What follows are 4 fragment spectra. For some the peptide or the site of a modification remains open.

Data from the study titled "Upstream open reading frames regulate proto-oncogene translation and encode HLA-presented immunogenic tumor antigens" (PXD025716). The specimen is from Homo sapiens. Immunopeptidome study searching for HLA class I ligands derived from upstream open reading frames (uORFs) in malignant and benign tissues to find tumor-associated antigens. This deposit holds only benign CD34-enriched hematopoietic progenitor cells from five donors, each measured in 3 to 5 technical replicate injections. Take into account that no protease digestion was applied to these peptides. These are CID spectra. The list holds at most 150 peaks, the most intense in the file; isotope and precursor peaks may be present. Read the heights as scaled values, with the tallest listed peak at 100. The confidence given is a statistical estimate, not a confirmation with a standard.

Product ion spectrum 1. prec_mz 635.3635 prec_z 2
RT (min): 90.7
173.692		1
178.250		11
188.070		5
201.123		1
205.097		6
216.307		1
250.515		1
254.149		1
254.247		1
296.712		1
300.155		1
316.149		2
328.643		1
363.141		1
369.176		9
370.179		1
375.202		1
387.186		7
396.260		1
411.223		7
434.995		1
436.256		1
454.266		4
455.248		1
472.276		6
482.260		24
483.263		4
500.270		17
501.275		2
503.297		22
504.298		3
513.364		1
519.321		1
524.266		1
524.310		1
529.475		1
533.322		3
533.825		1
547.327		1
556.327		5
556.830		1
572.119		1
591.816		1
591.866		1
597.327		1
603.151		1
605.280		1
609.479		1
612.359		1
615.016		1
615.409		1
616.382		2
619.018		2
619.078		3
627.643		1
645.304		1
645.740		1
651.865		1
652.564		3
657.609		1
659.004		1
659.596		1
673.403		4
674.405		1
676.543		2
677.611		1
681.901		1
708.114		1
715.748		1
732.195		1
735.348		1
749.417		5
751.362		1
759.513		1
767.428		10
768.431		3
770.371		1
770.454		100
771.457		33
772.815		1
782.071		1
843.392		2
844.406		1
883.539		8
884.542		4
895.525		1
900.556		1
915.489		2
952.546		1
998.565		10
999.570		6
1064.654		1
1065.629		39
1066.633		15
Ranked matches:
  ASIDLPGIKGLW (0.99)
Calculated monoisotopic mass: 1268.7129 Da
Cleavages seen: 10 of 11
Measured neutral mass: 1268.712 Da
Matched peaks: 770.454: y7 | 1065.629: b11 | 771.457: y7 iso1 | 482.260: b5-H2O | 503.297: y4 | 500.270: b5 | 1066.633: b11 iso1 | 998.565: y9 | 767.428: b8 | 369.176: b4-H2O | 883.539: y8 | 387.186: b4 | 205.097: y1 | 999.570: y9 iso1 | 472.276: a5 | 556.327: y10^2 | 749.417: b8-H2O | 673.403: y6 | 884.542: y8 iso1 | 483.263: b5-H2O iso1 | 533.322: b11^2 | 504.298: y4 iso1 | 768.431: b8 iso1 | 316.149: internal-SID | 616.382: y5 | 501.275: b5 iso1 | 556.830: y10^2 iso1 | 952.546: b10 | 533.825: b11^2 iso1 | 254.149: b3-H2O | 524.310: b11-H2O^2 | 895.525: b9 | 370.179: b4-H2O iso1 | 674.405: y6 iso1 | 597.327: b6 | 396.260: internal-PGIK | 547.327: y10-H2O^2 | 201.123: internal-SI | 375.202: y3

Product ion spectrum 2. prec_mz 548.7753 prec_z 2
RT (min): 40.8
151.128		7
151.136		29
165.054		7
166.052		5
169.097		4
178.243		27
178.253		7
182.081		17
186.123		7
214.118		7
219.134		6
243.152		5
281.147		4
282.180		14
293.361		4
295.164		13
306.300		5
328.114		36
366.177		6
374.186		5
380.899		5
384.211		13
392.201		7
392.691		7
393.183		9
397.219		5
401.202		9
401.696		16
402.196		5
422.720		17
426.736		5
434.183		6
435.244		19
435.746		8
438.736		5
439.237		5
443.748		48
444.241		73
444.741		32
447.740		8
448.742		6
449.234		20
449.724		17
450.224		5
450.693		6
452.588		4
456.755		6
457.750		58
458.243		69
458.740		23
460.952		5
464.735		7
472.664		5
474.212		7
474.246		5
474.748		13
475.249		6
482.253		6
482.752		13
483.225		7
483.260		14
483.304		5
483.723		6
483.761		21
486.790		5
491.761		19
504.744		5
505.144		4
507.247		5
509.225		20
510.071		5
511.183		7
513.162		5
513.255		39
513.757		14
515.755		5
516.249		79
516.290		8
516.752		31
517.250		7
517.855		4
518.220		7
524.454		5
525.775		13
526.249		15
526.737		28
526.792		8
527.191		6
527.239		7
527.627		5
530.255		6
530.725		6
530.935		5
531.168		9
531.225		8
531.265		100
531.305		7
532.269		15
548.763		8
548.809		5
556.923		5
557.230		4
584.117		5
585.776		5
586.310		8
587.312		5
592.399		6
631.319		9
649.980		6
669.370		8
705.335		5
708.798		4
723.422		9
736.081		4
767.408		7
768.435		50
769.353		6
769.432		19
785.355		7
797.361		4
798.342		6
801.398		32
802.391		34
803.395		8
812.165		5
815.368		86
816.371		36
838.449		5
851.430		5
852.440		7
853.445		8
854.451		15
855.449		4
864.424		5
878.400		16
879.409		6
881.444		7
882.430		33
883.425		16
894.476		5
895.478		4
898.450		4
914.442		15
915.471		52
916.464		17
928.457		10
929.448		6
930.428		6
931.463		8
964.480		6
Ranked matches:
  APIPHDGNLY (0.99)
Calculated monoisotopic mass: 1095.5349 Da
Cleavages seen: 7 of 9
Measured neutral mass: 1095.536 Da
Matched peaks: 815.368: y7 | 458.243: b9^2 | 915.471: b9 | 513.255: y9^2 | 816.371: y7 iso1 | 802.391: b8 | 458.740: b9^2 iso1 | 449.234: b9-H2O^2 | 182.081: y1 | 449.724: b9-NH3^2 | 401.696: b8^2 | 513.757: y9^2 iso1 | 282.180: b3 | 295.164: y2 | 928.457: y8 | 631.319: b6 | 393.183: b8-NH3^2 | 803.395: b8 iso1 | 516.290: b5 | 464.735: y8^2 | 785.355: b8-NH3 | 392.691: b8-H2O^2 | 798.342: y7-NH3 | 450.224: b9-NH3^2 iso1 | 504.744: y9-NH3^2 | 402.196: b8^2 iso1 | 797.361: y7-H2O | 169.097: b2 | 898.450: b9-NH3

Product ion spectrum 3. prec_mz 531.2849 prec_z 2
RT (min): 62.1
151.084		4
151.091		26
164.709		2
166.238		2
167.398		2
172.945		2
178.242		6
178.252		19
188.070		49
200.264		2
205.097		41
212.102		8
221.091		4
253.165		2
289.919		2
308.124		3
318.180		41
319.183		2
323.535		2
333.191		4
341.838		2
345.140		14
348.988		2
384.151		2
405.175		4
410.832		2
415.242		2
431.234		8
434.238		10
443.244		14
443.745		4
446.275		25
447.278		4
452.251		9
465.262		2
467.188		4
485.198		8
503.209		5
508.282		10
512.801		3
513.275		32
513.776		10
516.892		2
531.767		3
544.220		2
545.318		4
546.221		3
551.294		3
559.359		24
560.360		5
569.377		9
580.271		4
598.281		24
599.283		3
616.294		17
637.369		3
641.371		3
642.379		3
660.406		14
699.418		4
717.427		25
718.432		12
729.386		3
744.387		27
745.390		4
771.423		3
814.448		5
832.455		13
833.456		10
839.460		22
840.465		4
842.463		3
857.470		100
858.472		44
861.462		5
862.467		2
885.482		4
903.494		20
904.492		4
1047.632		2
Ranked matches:
  ASADGTIKLW (0.99)
Calculated monoisotopic mass: 1060.5553 Da
Cleavages seen: 8 of 9
Measured neutral mass: 1060.555 Da
Matched peaks: 857.470: b9 | 858.472: b9 iso1 | 205.097: y1 | 318.180: y2 | 744.387: b8 | 717.427: y6 | 446.275: y3 | 559.359: y4 | 598.281: b7-H2O | 839.460: b9-H2O | 903.494: y8 | 616.294: b7 | 443.244: y8-H2O^2 | 345.140: b4 | 660.406: y5 | 832.455: y7 | 718.432: y6 iso1 | 833.456: y7 iso1 | 452.251: y8^2 | 212.102: b3-H2O | 485.198: b6-H2O | 503.209: b6 | 560.360: y4 iso1 | 814.448: y7-H2O | 885.482: y8-H2O | 443.745: y8-H2O^2 iso1 | 840.465: b9-H2O iso1 | 745.390: b8 iso1 | 699.418: y6-H2O | 447.278: y3 iso1 | 904.492: y8 iso1 | 599.283: b7-H2O iso1 | 384.151: b5-H2O | 319.183: y2 iso1

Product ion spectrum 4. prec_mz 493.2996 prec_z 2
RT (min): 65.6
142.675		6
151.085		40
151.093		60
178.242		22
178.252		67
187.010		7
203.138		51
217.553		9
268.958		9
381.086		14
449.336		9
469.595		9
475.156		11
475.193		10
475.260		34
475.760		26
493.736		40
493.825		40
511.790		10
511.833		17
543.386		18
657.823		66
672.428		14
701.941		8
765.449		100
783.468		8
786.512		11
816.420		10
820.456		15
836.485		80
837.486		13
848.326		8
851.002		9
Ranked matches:
  EAIEKLVAL (0.80)
Measured neutral mass: 984.585 Da
Matched peaks: 765.449: b7-H2O | 836.485: b8-H2O | 203.138: y2 | 543.386: y5 | 672.428: y6 | 837.486: b8-H2O iso1 | 783.468: b7